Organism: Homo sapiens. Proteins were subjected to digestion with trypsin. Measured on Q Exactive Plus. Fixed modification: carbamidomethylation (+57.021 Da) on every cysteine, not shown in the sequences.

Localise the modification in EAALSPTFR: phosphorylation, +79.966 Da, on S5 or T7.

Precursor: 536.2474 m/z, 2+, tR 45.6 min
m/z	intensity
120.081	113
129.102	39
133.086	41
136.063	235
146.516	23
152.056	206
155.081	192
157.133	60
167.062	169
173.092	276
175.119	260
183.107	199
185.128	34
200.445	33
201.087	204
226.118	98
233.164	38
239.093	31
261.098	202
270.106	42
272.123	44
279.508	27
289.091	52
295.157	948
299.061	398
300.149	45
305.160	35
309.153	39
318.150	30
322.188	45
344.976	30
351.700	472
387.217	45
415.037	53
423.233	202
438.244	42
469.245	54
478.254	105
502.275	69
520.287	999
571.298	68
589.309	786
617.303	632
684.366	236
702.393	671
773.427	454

The residue carrying it is S5: EAALS(ph)PTFR. y3 at 423.233 and y4 at 520.287 can be explained by S5 but not by T7.

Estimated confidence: 0.99
Annotation:
* 175.119 = y1
* 322.188 = y2
* 423.233 = y3
* 520.287 = y4
* 201.087 = b2
* 272.123 = b3
* 305.160 = y2-NH3
* 502.275 = y4-H2O
* 589.309 = y5-H3PO4
* 295.157 = y5-H3PO4²⁺
* 702.393 = y6-H3PO4
* 351.700 = y6-H3PO4²⁺
* 773.427 = y7-H3PO4
* 387.217 = y7-H3PO4²⁺
* 173.092 = a2
* 157.133 = internal AL-CO
* 185.128 = internal AL
* 120.081 = imm. F